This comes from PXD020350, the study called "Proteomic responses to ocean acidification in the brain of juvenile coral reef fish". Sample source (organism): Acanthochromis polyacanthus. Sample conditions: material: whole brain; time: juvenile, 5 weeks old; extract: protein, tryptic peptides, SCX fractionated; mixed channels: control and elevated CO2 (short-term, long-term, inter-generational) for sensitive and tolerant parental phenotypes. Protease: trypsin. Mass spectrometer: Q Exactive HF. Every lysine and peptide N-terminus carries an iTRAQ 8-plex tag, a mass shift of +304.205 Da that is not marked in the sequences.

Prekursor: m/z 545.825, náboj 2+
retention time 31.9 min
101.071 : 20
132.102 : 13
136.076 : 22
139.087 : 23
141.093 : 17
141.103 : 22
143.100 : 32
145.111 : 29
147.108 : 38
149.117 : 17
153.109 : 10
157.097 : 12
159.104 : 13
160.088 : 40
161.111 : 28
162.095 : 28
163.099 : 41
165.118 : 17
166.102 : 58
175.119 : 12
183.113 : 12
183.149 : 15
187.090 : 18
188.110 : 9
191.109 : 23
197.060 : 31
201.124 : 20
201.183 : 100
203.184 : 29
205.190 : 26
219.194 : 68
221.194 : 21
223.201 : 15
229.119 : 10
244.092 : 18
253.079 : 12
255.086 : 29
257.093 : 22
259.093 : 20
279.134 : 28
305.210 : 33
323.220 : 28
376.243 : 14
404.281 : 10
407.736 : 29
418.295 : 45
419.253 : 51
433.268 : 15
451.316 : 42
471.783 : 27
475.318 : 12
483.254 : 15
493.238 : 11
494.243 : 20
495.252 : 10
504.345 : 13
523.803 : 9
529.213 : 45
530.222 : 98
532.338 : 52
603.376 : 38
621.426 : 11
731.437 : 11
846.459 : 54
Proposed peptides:
1) NLAQDLI (90%)
Modifications: only the fixed ones | Formula: C41[13C]7H83N12[15N]O15 | Matched intensity: 17% | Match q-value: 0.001 | Source protein: RNA-binding protein RO60 (A0A3Q1F857) | Species: Acanthochromis polyacanthus | Order not shown by the fragments: none
Peaks accounted for: 101.071 (immonium Q); 132.102 (y1); 305.210 (whole tag); 419.253 (b1); 504.345 (a2); 532.338 (b2); 603.376 (b3); 731.437 (b4); 846.459 (b5)